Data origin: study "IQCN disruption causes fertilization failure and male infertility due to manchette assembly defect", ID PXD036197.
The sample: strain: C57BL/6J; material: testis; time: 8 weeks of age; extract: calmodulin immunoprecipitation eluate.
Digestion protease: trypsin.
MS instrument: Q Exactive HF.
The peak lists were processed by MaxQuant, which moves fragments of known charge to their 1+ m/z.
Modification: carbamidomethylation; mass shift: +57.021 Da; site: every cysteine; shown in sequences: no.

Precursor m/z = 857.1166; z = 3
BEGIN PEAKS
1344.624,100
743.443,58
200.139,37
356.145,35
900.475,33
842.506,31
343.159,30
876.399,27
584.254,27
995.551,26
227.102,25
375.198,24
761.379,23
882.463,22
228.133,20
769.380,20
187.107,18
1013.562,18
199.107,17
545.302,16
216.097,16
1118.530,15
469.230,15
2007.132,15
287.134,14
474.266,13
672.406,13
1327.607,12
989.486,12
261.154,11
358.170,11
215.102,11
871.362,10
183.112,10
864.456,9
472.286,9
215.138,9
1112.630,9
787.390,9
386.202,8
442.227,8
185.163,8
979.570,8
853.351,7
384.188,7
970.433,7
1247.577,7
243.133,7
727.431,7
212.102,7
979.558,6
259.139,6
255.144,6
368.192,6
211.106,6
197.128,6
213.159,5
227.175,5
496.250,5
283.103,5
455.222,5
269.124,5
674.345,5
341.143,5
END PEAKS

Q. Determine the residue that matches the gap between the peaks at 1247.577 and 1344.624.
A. Gap of 97.047 observed, consistent with residue mass 97.053 for proline (P).

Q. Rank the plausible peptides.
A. TGGAVGASSVLLVLPEELDSEAVNNK (0.99)

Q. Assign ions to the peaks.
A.
| m/z | ion |
|---|---|
| 185.16 | int. VL-CO |
| 187.11 | int. SV |
| 199.11 | int. PE-CO |
| 213.16 | int. VL |
| 215.14 | int. EL-CO |
| 216.10 | b3 |
| 227.10 | int. PE |
| 227.18 | int. LL |
| 228.13 | int. GAV |
| 243.13 | int. EL |
| 259.14 | a4 |
| 261.15 | y2 |
| 269.12 | b4-H2O |
| 287.13 | b4 |
| 356.15 | int. PEE |
| 358.17 | y3-NH3 |
| 368.19 | b5-H2O |
| 375.20 | y3 |
| 386.20 | b5 |
| 469.23 | int. LPEE |
| 474.27 | y4 |
| 496.25 | b7-H2O |
| 545.30 | y5 |
| 584.25 | int. PEELD |
| 674.35 | y6 |
| 761.38 | y7 |
| 769.38 | b10-H2O |
| 787.39 | b10 |
| 876.40 | y8 |
| 882.46 | b11-H2O |
| 900.48 | b11 |
| 989.49 | y9 |
| 995.55 | b12-H2O |
| 1013.56 | b12 |
| 1112.63 | b13 |
| 1118.53 | y10 |
| 1247.58 | y11 |
| 1327.61 | y12-NH3 |
| 1344.62 | y12 |

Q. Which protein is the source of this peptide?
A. Serine beta-lactamase-like protein LACTB, mitochondrial (Lactb, Q9EP89), residues 490 to 515.